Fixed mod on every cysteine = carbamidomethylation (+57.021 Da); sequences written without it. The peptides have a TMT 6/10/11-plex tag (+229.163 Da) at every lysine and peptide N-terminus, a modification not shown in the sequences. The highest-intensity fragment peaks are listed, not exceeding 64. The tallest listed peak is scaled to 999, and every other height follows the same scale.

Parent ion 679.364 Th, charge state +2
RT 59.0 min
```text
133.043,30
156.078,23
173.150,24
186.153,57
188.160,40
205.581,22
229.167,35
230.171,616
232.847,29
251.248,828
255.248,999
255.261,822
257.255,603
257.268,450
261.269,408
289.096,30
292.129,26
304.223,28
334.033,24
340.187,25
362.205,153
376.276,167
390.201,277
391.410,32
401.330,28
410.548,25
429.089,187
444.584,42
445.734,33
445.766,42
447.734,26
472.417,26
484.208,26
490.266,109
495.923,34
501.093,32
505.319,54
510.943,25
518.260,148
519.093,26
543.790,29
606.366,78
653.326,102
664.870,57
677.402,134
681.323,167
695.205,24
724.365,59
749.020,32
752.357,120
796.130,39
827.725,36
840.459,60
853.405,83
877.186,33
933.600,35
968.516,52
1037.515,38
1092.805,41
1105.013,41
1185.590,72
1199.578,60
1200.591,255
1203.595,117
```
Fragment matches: 133.043 is immonium C(cam); 230.171 is tag ion; 362.205 is a1; 376.276 is y1; 390.201 is b1; 490.266 is a2; 505.319 is y2; 518.260 is b2; 606.366 is y3; 653.326 is a3; 677.402 is y4; 681.323 is b3; 724.365 is a4; 752.357 is b4; 840.459 is y5; 853.405 is b5; 968.516 is y6
Sequence: CQYATEK, probability 0.99
Modifications: only the fixed ones
Chemical formula: C53[13C]8H98N12[15N]2O18S
Matched intensity: 29%
Order taken from the database: none

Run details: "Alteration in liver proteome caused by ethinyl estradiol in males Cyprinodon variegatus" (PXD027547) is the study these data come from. Organism: Cyprinodon variegatus. Enzyme: trypsin. Acquired on LTQ Orbitrap Elite.